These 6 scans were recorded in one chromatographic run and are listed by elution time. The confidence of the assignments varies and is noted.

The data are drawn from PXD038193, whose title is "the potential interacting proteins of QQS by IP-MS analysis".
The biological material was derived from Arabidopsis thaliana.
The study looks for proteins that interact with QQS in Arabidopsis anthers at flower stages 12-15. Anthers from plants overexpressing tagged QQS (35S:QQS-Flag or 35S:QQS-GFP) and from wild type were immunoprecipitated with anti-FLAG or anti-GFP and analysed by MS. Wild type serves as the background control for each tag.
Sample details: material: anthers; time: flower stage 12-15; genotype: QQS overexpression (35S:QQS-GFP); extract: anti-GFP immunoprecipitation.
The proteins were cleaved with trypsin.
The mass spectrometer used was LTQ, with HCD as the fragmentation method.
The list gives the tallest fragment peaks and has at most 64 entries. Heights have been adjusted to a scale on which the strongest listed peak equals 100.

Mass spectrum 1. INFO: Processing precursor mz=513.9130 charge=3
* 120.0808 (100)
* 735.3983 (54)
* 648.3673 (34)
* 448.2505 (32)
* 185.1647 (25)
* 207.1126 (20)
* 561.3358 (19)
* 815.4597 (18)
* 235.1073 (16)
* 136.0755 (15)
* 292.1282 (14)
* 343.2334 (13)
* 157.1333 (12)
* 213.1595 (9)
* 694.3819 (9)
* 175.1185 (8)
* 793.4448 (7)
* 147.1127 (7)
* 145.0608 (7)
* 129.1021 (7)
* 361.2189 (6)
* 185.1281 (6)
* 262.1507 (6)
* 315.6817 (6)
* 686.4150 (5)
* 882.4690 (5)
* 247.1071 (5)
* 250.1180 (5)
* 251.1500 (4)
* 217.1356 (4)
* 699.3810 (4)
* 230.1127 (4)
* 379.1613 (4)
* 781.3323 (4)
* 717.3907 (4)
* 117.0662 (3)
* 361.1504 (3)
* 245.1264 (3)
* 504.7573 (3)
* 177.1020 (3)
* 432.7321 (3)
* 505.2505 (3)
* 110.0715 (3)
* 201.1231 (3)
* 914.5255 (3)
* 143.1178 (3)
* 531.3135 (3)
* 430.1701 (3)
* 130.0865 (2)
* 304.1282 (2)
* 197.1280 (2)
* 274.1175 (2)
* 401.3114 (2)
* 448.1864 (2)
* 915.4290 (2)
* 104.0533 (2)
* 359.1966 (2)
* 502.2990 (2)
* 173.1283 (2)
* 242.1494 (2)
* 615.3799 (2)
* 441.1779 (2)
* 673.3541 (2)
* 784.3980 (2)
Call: ALNYYMNEHGVTK 50%
Annotation: y1 +K at 147.1127; y7 at 784.3980; y8 +M at 915.4290; b2 +AL at 185.1281; y1-H2O at 129.1021; y1-NH3 at 130.0865; y5-H2O^2 at 262.1507; a2 at 157.1333; Imm-M at 104.0533; Imm-H at 110.0715; Imm-Y at 136.0755

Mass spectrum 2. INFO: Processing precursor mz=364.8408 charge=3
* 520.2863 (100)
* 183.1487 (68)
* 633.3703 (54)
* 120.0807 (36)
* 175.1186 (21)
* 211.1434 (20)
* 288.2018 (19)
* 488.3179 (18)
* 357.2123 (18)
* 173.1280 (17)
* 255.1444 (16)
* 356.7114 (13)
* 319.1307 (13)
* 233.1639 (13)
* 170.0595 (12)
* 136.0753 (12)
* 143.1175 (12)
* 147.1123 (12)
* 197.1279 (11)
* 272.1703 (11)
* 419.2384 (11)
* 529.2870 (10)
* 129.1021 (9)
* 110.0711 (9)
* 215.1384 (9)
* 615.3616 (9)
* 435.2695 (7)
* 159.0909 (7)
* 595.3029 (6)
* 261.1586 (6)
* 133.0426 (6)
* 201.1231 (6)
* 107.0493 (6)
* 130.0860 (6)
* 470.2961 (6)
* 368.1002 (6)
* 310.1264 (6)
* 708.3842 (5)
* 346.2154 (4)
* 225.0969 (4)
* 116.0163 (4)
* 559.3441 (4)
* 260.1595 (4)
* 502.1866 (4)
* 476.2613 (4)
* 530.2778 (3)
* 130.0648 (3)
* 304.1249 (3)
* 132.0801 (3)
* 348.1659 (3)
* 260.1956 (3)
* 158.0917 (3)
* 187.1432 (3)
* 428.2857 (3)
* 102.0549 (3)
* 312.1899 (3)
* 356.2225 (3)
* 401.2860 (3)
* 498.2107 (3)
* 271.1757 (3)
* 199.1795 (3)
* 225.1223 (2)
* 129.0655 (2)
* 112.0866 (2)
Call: C[+57.0215]SHLC[+57.0215]FLR 90%
Annotation: y1 +R at 175.1186; y2 +L at 288.2018; y3 +F at 435.2695; y4 +C[+57.0215] at 595.3029; y5 +L at 708.3842; b4 at 498.2107; y1-NH3 at 158.0917; y2-NH3 at 271.1757; a1 at 133.0426; Imm-H at 110.0711; Imm-R-NH3 at 112.0866; Imm-F at 120.0807

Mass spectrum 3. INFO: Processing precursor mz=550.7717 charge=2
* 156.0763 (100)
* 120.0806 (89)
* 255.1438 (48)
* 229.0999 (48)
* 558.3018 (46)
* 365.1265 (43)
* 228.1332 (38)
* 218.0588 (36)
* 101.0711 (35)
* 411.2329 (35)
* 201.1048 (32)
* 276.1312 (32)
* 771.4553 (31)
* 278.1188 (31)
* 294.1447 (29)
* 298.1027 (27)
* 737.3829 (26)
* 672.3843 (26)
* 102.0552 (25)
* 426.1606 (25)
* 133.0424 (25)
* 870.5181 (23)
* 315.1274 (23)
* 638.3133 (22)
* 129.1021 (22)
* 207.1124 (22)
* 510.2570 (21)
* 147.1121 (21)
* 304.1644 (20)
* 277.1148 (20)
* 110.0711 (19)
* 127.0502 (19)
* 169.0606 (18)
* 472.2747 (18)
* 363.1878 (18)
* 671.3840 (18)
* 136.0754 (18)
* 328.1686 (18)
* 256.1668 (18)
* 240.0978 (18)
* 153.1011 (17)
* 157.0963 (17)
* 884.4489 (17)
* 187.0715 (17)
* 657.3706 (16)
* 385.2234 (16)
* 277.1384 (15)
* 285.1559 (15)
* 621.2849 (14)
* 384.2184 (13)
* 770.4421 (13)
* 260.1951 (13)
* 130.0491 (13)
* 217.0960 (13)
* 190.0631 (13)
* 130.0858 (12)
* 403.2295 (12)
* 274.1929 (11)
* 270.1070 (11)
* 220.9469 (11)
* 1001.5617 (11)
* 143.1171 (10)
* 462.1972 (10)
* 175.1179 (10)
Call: EGEQVFGVVH 99%
Annotation: y1 +H at 156.0763; y2 +V at 255.1438; y4 +GV at 411.2329; y5 +F at 558.3018; y6 +V at 657.3706; b2 +EG at 187.0715; b2-H2O at 169.0606; b3-H2O at 298.1027; b4-H2O at 426.1606; a1 at 102.0552; internal-GVV at 256.1668; internal-VFG at 304.1644; internal-GEQ at 315.1274; internal-VFGV at 403.2295; Imm-Q at 101.0711; Imm-H at 110.0711; Imm-F at 120.0806

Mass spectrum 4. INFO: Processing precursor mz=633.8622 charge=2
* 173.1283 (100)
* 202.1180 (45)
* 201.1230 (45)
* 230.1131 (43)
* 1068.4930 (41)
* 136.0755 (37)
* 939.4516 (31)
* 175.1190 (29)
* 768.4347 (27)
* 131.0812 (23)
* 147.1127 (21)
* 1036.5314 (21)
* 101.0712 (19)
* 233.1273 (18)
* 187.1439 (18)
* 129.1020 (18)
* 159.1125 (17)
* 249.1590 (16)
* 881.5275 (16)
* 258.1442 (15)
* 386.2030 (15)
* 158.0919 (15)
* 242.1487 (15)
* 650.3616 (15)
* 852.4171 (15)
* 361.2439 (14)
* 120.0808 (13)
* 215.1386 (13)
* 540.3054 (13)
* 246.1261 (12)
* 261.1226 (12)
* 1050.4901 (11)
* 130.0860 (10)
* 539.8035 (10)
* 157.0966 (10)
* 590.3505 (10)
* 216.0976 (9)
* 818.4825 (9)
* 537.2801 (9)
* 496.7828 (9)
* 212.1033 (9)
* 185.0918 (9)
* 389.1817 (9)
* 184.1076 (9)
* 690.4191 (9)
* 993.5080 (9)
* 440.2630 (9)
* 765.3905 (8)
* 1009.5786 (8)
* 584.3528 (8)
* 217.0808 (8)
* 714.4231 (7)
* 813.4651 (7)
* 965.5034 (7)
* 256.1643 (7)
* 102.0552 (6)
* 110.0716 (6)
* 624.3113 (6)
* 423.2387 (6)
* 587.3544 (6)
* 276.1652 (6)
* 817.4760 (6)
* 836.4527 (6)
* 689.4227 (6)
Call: SGIQISQLGHVK 99%
Annotation: y1 +K at 147.1127; y4 +GHV at 440.2630; y7 +SQL at 768.4347; y8 +I at 881.5275; y9 +Q at 1009.5786; y11^2 +GI at 590.3505; b3 +SGI at 258.1442; b4 +Q at 386.2030; y1-H2O at 129.1020; y1-NH3 at 130.0860; y4-NH3 at 423.2387; y9-NH3^2 at 496.7828; Imm-Q at 101.0712; Imm-H at 110.0716

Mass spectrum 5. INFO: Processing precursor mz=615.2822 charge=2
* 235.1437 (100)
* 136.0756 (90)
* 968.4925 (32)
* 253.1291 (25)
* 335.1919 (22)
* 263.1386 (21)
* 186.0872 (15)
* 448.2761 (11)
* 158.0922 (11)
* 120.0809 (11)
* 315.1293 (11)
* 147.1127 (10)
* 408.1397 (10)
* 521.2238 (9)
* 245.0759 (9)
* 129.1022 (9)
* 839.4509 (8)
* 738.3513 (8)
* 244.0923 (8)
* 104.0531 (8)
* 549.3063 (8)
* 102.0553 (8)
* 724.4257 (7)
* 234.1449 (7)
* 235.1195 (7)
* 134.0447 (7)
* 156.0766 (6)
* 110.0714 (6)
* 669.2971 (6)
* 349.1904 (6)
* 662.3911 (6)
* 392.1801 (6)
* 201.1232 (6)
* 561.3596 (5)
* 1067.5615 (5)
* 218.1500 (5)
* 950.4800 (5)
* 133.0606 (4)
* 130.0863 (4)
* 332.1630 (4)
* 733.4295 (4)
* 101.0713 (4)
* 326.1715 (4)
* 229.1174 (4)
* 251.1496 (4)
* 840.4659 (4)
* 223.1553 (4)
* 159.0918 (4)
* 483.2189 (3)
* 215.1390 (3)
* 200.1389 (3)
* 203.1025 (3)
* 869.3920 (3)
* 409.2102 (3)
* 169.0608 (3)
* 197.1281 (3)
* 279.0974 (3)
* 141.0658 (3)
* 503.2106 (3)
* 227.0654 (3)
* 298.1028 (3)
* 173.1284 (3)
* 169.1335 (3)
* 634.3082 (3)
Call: NAEFVWTEPH 85%
Annotation: y1 +H at 156.0766; y2 +P at 253.1291; y4 +TE at 483.2189; y5 +W at 669.2971; b2 +NA at 186.0872; b3 +E at 315.1293; y2-H2O at 235.1195; b2-NH3 at 169.0608; b3-NH3 at 298.1028; a2 at 158.0922; Imm-E at 102.0553; Imm-H at 110.0714; Imm-F at 120.0809; Imm-W at 159.0918

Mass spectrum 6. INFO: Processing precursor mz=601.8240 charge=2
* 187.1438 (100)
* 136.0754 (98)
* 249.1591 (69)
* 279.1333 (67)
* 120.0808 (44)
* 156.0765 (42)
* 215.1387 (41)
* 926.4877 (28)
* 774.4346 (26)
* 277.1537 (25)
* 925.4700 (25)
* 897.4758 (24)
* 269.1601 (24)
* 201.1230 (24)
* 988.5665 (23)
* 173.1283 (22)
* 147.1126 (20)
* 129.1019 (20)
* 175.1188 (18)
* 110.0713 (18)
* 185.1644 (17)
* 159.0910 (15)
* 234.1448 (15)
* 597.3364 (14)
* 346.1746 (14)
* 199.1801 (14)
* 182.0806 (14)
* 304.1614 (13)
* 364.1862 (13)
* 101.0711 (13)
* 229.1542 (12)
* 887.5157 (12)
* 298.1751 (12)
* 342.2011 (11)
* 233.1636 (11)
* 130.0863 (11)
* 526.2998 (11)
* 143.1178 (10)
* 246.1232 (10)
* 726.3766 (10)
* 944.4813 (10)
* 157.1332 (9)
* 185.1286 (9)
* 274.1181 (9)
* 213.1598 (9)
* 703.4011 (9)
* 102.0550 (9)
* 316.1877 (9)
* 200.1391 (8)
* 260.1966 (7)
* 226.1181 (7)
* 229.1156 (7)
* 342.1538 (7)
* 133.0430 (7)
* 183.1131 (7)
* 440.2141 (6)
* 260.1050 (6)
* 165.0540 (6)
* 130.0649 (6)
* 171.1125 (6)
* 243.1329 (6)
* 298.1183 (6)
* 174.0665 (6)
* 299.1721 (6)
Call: LYSLEAGSIIH 99%
Annotation: y1 +H at 156.0765; y2 +I at 269.1601; y5 +GSI at 526.2998; y6 +A at 597.3364; y6^2 at 299.1721; y7 +E at 726.3766; y9 +SL at 926.4877; b2 +LY at 277.1537; b3 +S at 364.1862; b3-H2O at 346.1746; a2 at 249.1591; Imm-E at 102.0550; Imm-H at 110.0713; Imm-Y at 136.0754